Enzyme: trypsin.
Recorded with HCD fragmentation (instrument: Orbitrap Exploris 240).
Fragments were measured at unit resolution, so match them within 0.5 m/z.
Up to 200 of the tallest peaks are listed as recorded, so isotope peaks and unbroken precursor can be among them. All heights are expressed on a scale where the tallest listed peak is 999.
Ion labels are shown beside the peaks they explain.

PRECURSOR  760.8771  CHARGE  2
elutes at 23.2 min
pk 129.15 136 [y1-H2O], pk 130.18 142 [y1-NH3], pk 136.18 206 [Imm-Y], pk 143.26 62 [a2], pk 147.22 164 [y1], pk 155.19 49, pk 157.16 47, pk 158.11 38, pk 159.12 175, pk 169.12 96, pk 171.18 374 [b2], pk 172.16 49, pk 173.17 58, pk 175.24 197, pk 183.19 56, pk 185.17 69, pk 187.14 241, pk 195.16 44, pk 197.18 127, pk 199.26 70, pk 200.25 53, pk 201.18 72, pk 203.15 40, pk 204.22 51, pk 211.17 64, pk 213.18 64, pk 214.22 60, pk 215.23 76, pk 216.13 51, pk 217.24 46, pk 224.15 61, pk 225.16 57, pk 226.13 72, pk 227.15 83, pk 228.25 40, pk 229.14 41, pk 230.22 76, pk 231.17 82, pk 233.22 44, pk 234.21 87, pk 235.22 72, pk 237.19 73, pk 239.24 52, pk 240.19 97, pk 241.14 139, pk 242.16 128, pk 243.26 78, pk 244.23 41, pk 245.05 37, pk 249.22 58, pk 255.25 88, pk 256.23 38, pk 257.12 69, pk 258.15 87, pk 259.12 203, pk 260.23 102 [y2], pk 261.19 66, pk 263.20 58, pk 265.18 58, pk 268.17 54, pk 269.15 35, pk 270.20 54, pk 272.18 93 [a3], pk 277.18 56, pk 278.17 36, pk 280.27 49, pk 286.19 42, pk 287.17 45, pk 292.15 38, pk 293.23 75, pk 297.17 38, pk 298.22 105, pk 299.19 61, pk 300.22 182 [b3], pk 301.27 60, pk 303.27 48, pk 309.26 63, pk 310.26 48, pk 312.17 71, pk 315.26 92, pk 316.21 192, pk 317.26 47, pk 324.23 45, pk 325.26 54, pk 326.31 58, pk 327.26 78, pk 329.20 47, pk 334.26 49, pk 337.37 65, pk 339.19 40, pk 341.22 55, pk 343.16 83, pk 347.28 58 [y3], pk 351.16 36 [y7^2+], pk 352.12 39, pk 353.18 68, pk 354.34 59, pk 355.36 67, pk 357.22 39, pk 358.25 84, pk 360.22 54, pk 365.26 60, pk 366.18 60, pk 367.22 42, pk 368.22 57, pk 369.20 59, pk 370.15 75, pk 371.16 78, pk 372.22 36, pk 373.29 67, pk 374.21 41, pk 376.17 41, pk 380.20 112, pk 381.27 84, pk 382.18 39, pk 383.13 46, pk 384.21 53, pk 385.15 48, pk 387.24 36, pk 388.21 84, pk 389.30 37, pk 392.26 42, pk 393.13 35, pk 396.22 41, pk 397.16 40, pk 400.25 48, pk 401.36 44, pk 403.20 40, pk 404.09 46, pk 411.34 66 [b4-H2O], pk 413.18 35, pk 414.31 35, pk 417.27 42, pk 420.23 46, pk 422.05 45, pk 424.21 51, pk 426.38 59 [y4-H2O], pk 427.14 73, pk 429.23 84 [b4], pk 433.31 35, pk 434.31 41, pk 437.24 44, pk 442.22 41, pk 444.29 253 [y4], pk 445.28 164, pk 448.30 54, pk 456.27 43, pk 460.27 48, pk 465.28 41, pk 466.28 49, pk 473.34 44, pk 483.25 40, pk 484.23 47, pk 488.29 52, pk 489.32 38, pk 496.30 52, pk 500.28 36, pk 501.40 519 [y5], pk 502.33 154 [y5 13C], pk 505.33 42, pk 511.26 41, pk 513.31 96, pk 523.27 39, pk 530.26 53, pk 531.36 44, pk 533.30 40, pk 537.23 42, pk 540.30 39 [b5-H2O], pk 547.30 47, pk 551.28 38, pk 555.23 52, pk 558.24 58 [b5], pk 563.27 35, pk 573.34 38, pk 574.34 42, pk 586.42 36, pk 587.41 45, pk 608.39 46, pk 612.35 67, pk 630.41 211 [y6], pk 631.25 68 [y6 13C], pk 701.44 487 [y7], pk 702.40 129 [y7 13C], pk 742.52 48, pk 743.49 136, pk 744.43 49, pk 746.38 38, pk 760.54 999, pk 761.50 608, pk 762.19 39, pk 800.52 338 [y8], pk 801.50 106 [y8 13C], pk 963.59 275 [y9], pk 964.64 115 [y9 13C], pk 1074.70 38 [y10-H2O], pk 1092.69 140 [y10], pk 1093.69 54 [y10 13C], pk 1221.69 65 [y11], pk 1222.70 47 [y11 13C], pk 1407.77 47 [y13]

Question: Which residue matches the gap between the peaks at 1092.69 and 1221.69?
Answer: They sit 129.00 apart, and that matches glutamate (E) (residue mass 129.04).

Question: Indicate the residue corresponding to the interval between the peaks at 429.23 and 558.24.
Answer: The gap amounts to 129.01; the matching residue is glutamate (E) at residue mass 129.04.

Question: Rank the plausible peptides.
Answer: LGEEEYVAEGPSIK - very high

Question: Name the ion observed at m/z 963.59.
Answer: Peak at m/z 963.59, assigned y9: the last 9 residues (YVAEGPSIK), charge 1+.

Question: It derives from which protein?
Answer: Double-stranded RNA-binding protein Staufen homolog 2 isoform X1 (LOC551666, A0A7M7GS10), residues 221 to 234.

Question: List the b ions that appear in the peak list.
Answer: b2, b3, b4 and b5.

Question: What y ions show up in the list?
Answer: y1, y2, y3, y4, y5, y6, y7, y8, y9, y10, y11 and y13.